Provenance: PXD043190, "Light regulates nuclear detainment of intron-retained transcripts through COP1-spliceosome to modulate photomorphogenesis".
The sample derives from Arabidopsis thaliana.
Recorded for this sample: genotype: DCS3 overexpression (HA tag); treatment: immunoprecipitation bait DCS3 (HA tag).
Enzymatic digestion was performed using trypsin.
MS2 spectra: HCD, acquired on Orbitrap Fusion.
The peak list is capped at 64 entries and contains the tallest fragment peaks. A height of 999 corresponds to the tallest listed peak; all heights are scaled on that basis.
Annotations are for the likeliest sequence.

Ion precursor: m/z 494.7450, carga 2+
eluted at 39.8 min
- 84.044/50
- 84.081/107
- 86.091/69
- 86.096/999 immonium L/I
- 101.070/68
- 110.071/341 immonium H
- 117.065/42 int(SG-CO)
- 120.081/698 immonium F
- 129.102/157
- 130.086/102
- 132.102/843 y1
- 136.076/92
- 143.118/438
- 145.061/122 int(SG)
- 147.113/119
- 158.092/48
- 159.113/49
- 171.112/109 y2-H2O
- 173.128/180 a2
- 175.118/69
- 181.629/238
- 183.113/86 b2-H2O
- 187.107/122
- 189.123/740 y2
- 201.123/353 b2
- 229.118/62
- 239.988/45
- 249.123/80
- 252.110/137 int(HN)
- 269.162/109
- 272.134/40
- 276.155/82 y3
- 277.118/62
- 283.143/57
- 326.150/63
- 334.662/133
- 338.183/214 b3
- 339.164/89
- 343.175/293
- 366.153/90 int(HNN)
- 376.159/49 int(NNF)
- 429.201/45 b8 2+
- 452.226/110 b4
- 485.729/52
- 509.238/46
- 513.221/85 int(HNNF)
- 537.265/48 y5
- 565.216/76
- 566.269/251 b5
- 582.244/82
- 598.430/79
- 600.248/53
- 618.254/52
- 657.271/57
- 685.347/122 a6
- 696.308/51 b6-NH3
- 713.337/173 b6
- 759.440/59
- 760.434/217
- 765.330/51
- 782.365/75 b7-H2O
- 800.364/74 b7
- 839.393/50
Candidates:
* TVHNNFSGL (99%)
PTMs: none
Calculated mass: 987.4774 Da
Mass error: -2.0 ppm
Bond coverage: 7 of 8
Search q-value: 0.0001
Measured neutral mass: 987.475 Da